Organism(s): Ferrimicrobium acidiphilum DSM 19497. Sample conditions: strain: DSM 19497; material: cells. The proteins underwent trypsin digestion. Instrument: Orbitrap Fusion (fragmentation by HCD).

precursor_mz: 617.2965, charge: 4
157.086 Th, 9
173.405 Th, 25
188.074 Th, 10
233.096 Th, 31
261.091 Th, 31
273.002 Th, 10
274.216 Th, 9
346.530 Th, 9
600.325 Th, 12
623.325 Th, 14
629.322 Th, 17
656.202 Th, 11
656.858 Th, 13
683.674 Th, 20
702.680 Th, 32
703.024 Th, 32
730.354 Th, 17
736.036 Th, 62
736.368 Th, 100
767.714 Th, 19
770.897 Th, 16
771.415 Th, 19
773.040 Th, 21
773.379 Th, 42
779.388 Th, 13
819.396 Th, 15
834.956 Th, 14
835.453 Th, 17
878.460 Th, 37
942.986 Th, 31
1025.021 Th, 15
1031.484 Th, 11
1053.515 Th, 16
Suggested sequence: METGYESQLDHLDREIATMVK (highly likely)
PTMs: none
Error: +0.1 ppm
Matched intensity: 41%
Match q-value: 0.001
Protein: Uncharacterized protein (FEAC_07740, A0A0D8FVP2)
Measured neutral mass: 2465.157 Da
Fragment assignments:
157.086 Th, 9 "none"
173.405 Th, 25 "none"
188.074 Th, 10 "none"
233.096 Th, 31 "a2"
261.091 Th, 31 "b2"
273.002 Th, 10 "none"
274.216 Th, 9 "none"
346.530 Th, 9 "none"
600.325 Th, 12 "none"
623.325 Th, 14 "none"
629.322 Th, 17 "none"
656.202 Th, 11 "none"
656.858 Th, 13 "y11++"
683.674 Th, 20 "none"
702.680 Th, 32 "none"
703.024 Th, 32 "none"
730.354 Th, 17 "none"
736.036 Th, 62 "y19+++"
736.368 Th, 100 "y19+++ M+1"
767.714 Th, 19 "none"
770.897 Th, 16 "none"
771.415 Th, 19 "none"
773.040 Th, 21 "none"
773.379 Th, 42 "none"
779.388 Th, 13 "none"
819.396 Th, 15 "none"
834.956 Th, 14 "none"
835.453 Th, 17 "none"
878.460 Th, 37 "y15++"
942.986 Th, 31 "y16++"
1025.021 Th, 15 "none"
1031.484 Th, 11 "none"
1053.515 Th, 16 "none"